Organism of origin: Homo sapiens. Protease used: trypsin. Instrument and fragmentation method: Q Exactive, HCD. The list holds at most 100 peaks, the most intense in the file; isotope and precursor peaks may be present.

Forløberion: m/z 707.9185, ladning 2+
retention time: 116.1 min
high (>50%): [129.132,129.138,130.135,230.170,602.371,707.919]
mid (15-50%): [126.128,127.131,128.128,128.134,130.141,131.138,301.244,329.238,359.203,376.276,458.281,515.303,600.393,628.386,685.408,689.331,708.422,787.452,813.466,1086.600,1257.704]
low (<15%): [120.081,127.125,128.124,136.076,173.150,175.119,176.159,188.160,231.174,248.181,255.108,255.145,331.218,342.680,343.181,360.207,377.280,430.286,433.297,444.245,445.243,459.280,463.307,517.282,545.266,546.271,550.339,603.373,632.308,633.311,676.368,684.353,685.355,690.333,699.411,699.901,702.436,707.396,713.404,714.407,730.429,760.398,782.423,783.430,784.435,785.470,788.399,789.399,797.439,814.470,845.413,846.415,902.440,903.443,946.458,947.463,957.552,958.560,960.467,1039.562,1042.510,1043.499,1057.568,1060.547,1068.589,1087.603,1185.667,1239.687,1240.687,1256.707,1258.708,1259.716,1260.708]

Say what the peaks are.
y1 +K[TMT6plex] at 376.276, y3 +PE at 602.371, y4 +Q at 730.429, y5 +G at 787.452, y7 +GI at 957.552, y8 +E at 1086.600, b1 +[TMT6plex]-V at 329.238, b2 +E at 458.281, b3 +G at 515.303, b4 +I at 628.386, b5 +G at 685.408, b6 +Q at 813.466, b8 +PE at 1039.562, y4-NH3 at 713.404, y8-H2O at 1068.589, a1 at 301.244, a2 at 430.286, a4 at 600.393, a6 at 785.470, prec-NH3²⁺ at 699.411, prec²⁺ at 707.919, intact tag at 230.170, reporter ion at 126.128, reporter ion at 127.125, reporter ion at 127.131, reporter ion at 128.124, reporter ion at 128.128, reporter ion at 128.134, reporter ion at 129.132, reporter ion at 129.138, reporter ion at 130.135, reporter ion at 130.141, reporter ion at 131.138, intact tag M+1 at 231.174, y1 M+1 at 377.280, y3 M+1 at 603.373, prec²⁺ M+1 at 708.422, y4-NH3 M+1 at 714.407, b6 M+1 at 814.470, y7 M+1 at 958.560, y8 M+1 at 1087.603

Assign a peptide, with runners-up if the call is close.
[TMT6plex]-VEGIGQPEK[TMT6plex]
Reliability: high, 99%